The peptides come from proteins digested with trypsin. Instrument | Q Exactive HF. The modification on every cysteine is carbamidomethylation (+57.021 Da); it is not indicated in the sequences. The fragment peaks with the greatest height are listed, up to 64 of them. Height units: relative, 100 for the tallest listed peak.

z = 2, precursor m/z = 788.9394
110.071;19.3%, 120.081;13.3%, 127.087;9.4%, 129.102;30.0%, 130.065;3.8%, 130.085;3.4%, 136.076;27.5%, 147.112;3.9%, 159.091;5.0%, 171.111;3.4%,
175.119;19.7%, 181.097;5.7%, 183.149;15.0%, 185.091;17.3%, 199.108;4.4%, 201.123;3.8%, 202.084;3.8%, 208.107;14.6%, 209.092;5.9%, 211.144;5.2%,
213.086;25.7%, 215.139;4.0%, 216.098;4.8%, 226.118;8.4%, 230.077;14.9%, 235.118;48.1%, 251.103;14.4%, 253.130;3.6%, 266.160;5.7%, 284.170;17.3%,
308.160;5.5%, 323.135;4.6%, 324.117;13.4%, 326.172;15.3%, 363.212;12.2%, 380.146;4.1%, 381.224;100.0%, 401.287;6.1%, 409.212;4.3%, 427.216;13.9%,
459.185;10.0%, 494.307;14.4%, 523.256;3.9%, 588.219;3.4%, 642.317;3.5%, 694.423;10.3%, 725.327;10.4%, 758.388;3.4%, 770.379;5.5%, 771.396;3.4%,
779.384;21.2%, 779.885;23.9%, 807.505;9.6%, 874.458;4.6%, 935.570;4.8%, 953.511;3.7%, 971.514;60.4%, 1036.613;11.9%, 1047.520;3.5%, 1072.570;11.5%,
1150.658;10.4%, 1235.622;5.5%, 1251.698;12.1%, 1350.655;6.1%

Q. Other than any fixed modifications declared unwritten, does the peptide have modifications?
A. No, none.

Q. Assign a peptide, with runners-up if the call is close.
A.
1. DPLTNTQITVIPHK: firm, 99%

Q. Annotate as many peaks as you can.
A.
immonium H: 110.071
y(1)-H2O+: 129.102
y(1)-NH3+: 130.085
y(1)+: 147.112
a(2)+: 185.091
b(2)+: 213.086
y(2)-H2O+: 266.160
y(2)+: 284.170
b(3)-H2O+: 308.160
b(3)+: 326.172
y(3)-H2O+: 363.212
y(3)+: 381.224
b(4)-H2O+: 409.212
b(4)+: 427.216
y(4)+: 494.307
b(5)-H2O+: 523.256
b(6)+: 642.317
y(6)+: 694.423
b(7)+: 770.379
y(7)+: 807.505
y(8)+: 935.570
y(9)+: 1036.613
y(10)+: 1150.658
y(11)+: 1251.698

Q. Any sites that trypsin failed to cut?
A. No site was missed.